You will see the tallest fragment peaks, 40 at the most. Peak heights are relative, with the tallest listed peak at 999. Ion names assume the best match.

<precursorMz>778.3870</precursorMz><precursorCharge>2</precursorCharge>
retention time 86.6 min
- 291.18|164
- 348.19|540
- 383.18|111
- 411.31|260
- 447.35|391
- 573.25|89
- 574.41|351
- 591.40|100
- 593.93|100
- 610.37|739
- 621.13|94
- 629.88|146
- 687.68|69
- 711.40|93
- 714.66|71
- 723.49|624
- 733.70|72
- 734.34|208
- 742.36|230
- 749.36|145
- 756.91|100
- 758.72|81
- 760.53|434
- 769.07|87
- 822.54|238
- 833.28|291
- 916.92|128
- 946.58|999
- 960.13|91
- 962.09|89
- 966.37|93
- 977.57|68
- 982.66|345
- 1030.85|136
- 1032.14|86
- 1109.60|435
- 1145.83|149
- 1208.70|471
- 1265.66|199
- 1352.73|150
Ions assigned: 946.58: b7; 610.37: y6; 723.49: y7; 348.19: y4; 1208.70: b9; 1109.60: b8; 447.35: y5; 574.41: b4; 982.66: y9; 411.31: b3; 822.54: y8; 734.34: b5; 1265.66: b10; 291.18: y3; 1352.73: b11; 1145.83: y10; 629.88: y11^2+; 383.18: a3; 621.13: y11-H2O^2+; 573.25: y10^2+
Interpretation: [Gln->pyro-Glu]-QWIYC[Carbamidomethyl]VLYVGSGK, probability 99%
Theoretical neutral mass: 1554.7541 Da | Matched intensity: 72% | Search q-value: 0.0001 | Protein: Small ribosomal subunit protein uS5 C-terminal domain-containing protein (Tb10.70.0530, Q38AX6) | Protein positions: 161-173 | Residues whose order the peaks leave open: Q1-W2, G12-K13

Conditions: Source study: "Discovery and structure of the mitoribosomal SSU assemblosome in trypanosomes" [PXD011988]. The sample was sourced from Trypanosoma brucei brucei TREU927. Experimental condition: strain: TREU927; material: affinity-purified mitoribosomal small subunit assembly intermediate. Proteolysis: trypsin. The peptides were measured on LTQ Orbitrap Elite. Fragment m/z values are accurate only to about 0.5.